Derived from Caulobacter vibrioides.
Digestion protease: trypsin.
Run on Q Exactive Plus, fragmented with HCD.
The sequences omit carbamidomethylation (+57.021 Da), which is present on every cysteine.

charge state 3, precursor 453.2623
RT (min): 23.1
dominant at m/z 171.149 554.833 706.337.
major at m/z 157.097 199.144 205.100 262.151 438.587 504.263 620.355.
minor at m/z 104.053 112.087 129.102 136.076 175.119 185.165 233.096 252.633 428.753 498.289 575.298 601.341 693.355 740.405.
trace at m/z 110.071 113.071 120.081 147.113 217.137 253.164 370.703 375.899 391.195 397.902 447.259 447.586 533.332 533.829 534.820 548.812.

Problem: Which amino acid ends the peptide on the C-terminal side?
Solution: Arginine, symbol R.

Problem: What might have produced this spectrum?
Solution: TMIRVPLRESR
Conf.: 99%

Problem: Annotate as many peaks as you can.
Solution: imm(M) = 104.053, imm(R-NH3) = 112.087, y(1) = 175.119, a(2) = 205.100, b(2) = 233.096, y(2) = 262.151, y(6)-NH3^2 = 370.703, y(9)^3 = 375.899, y(3) = 391.195, y(7)^2 = 428.753, parent-H2O^3 = 447.259, parent-NH3^3 = 447.586, y(8)-NH3^2 = 498.289, y(9)-NH3^2 = 554.833, y(10)-NH3^2 = 620.355, y(6)-NH3 = 740.405